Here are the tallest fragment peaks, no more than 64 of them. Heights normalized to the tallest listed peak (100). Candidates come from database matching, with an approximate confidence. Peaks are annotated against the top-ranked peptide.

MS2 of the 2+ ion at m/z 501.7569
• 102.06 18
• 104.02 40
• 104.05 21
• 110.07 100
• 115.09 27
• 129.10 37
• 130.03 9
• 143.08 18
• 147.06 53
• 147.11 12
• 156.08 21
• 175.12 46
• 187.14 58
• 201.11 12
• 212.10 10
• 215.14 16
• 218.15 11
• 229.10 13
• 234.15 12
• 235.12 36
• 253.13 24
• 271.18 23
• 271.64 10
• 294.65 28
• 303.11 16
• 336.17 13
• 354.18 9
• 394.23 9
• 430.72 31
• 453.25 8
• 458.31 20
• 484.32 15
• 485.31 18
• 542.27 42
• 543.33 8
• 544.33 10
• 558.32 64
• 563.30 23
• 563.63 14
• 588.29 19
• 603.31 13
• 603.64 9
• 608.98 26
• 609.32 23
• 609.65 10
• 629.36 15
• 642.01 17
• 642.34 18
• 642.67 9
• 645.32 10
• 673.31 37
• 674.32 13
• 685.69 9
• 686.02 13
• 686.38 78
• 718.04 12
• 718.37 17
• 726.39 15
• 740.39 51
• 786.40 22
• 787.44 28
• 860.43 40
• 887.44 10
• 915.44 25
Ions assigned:
115.09  a2
129.10  y1-H2O
143.08  b2
147.11  y1
234.15  y2
430.72  y8++
558.32  y5
629.36  y6
686.38  y7
860.43  y8
Possible sequences:
  AAC(pam)GAPNLSK	0.90
Calculated mass: 1001.4964 Da
Precursor mass error: +2.8 ppm
Explained intensity: 22%
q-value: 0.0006
Source protein: Uncharacterized protein (Amuc_0987, B2UQT1)
Residues: 81-90
Taxon: Akkermansia muciniphila
Neutral mass: 1001.499 Da
Order not shown by the fragments: P6-L8

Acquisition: In terms of species, the sample is from Akkermansia muciniphila ATCC BAA-835. Sample details: strain: MucT (ATCC BAA-835); material: cells; medium: basal medium; treatment: vehicle control; time: 12 h. The peptides result from digestion with trypsin. The spectra come from Orbitrap Exploris 480, and fragmentation was by HCD.